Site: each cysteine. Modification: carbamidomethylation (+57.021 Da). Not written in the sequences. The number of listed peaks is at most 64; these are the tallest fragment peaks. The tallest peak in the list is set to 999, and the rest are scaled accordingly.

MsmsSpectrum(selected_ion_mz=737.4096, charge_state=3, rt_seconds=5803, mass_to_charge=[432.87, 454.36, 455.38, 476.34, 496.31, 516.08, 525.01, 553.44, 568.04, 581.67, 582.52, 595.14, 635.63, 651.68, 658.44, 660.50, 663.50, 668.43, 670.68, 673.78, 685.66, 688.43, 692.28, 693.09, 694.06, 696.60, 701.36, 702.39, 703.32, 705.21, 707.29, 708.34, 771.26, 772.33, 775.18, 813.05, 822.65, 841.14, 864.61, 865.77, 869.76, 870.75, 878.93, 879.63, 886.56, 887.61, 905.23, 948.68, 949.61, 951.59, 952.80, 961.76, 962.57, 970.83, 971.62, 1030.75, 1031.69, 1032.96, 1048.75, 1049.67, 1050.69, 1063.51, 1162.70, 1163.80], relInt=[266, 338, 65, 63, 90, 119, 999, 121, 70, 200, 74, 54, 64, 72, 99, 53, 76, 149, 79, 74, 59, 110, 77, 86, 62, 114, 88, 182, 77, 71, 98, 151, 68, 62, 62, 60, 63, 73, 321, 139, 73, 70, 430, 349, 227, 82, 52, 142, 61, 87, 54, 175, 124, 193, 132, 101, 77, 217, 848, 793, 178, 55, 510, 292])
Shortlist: {"KMIDAVIDYLPSPVDVPPIK": "99%"}
PTMs: none | Molecular formula: C103H168N22O29S | Mass error: +0.1 ppm | Explained intensity: 52% | Backbone bonds with an ion: 8 of 19 | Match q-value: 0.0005 | Source protein: Elongation factor G (fusA, Q601W8) | Order not fixed by the main ion series: K1-V6, I7-D8, Y9-L10, P13-V14, P17-K20
Fragment assignments: 432.87: y8++ | 454.36: y4 | 455.38: y4 isotope | 476.34: y9++ | 525.01: y10++ | 553.44: y5 | 581.67: y11++ or b10++ | 658.44: b6 | 668.43: y6 | 864.61: y8 | 865.77: y8 isotope | 878.93: b16++ | 886.56: b8 | 887.61: b8 isotope | 951.59: y9 | 1032.96: b19++ or y19-H2O++ | 1048.75: y10 | 1162.70: b10 | 1163.80: b10 isotope

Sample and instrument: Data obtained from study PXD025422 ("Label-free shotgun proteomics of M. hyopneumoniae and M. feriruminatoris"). Species in the dataset: Mesomycoplasma hyopneumoniae 232 and Mycoplasma feriruminatoris. Whole-proteome label-free shotgun comparison of a slow-growing mycoplasma (M. hyopneumoniae) and a fast-growing one (M. feriruminatoris) to study proteome features linked to growth rate. Cells of each species were grown in their own medium, lysed with urea or SDS buffer, with two biological replicates per condition and species. Experimental condition: strain: 232; material: cells; medium: Hayflick medium without glucose with 0.5% sodium pyruvate; time: 48 h growth. Enzyme used for proteolysis: trypsin. The fragmentation method was CID, and the measurements were made on LTQ Orbitrap Velos. Fragment tolerance: 0.5 m/z.